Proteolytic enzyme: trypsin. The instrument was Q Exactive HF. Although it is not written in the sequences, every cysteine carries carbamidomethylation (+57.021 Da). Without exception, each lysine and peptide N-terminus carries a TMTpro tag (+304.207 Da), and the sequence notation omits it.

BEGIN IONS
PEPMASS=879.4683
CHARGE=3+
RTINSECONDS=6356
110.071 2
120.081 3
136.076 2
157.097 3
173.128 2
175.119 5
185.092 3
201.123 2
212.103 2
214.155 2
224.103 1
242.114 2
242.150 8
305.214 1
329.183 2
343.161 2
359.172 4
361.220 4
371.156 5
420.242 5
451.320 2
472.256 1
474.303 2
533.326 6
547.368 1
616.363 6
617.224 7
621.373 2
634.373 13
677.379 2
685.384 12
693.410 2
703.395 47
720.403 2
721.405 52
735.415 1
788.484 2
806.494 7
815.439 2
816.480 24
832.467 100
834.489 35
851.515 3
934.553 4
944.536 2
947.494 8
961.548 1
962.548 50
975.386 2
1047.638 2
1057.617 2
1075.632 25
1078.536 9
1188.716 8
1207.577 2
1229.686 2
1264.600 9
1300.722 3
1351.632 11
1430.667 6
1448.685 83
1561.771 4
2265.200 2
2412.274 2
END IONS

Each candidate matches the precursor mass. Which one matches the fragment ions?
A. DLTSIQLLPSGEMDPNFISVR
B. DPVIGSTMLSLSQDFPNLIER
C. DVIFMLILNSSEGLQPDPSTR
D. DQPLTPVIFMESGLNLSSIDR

A, peptide DLTSIQLLPSGEMDPNFISVR. b and y ions with a match: 21 for A, 3 for B, 2 for C and 2 for D.

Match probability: 99%
Interpreted peaks: 120.081 = immonium F | 157.097 = PS-CO internal | 173.128 = SI-CO internal | 175.119 = y1 | 185.092 = PS internal | 201.123 = SI internal | 212.103 = PN internal | 214.155 = IQ-CO internal | 224.103 = PSG-H2O internal | 242.114 = PSG internal | 242.150 = IQ internal | 305.214 = whole tag | 329.183 = SIQ internal | 359.172 = PNF internal | 361.220 = y3 | 371.156 = PSGE internal | 420.242 = b1 | 472.256 = PNFI internal | 474.303 = y4 | 533.326 = b2 | 616.363 = b3-H2O | 617.224 = PSGEMD internal | 621.373 = y5 | 634.373 = b3 | 693.410 = a4 | 703.395 = b4-H2O | 721.405 = b4 | 735.415 = y6 | 806.494 = a5 | 815.439 = y7-NH3 | 816.480 = b5-H2O | 832.467 = y7 | 834.489 = b5 | 934.553 = a6 | 944.536 = b6-H2O | 947.494 = y8 | 962.548 = b6 | 1047.638 = a7 | 1057.617 = b7-H2O | 1075.632 = b7 | 1078.536 = y9 | 1188.716 = b8 | 1207.577 = y10 | 1264.600 = y11 | 1351.632 = y12 | 1430.667 = y13-H2O | 1448.685 = y13 | 1561.771 = y14